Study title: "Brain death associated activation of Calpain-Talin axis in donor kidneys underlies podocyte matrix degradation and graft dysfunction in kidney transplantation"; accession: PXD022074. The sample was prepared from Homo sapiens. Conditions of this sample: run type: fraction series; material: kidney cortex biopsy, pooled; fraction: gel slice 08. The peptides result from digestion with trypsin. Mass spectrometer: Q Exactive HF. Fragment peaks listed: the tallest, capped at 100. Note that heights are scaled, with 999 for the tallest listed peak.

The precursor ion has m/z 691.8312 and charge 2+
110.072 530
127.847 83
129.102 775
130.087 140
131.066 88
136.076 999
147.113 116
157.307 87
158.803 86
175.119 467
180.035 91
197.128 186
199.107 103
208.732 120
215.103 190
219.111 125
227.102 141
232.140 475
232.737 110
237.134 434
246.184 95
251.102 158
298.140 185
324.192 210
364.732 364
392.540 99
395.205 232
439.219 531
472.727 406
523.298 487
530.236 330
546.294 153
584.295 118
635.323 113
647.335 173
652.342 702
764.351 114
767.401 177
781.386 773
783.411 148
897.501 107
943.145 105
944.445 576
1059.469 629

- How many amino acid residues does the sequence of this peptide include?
  11 residues.

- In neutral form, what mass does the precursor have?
  The value is 1381.648 Da, the product of (m/z − 1.00728) and 2.

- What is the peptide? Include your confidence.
  (-17.03)-QLVDYEEKYGR (99%)

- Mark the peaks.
  175.119 → y(1)
232.140 → y(2)
395.205 → y(3)
523.298 → y(4)
652.342 → y(5)
781.386 → y(6)
944.445 → y(7)
472.727 → y(7)^2
1059.469 → y(8)
530.236 → y(8)^2
324.192 → b(3)
439.219 → b(4)
764.351 → y(6)-17
197.128 → a(2)
215.103 → int(VD)
136.076 → imm(Y)

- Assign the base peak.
  The peak at m/z 136.076 is imm(Y): the immonium ion of tyrosine.